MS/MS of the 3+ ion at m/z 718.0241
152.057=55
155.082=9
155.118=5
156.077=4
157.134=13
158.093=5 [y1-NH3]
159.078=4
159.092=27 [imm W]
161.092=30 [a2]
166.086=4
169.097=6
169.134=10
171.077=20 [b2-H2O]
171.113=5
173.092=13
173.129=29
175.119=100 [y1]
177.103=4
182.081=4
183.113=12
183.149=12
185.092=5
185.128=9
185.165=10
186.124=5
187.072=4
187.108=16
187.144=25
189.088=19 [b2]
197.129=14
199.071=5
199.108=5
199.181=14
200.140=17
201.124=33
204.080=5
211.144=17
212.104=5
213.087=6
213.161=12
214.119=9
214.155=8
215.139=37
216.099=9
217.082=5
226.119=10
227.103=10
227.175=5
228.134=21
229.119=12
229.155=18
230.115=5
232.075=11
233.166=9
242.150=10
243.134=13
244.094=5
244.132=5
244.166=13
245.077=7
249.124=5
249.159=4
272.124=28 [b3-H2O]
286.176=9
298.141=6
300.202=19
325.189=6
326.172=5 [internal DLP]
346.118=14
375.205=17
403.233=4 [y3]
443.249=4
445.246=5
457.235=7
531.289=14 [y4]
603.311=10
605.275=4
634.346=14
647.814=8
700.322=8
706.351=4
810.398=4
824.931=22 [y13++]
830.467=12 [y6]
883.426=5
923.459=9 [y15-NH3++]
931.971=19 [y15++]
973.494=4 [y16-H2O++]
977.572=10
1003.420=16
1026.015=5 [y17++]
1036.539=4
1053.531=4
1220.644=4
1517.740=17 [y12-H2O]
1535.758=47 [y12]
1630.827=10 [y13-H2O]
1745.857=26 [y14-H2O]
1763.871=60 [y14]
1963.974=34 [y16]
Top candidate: TSTVDLPIESQLLWQLDR with a calcium ion in place of two protons (+37.947 Da) (unlocalised)
Conf.: 90%
From protein: Heat shock 70 kDa protein 4 (Hspa4, Q571M2) | Protein's organism: Mus musculus | Observed mass: 2151.050 Da

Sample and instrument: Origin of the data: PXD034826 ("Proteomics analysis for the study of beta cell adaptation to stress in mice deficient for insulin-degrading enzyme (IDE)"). organism=Mus musculus. The sample: strain: NOD; material: pancreatic islets. Digest: trypsin. MS instrument: timsTOF. Fragment m/z values are singly charged equivalents where a charge could be assigned, and as recorded otherwise.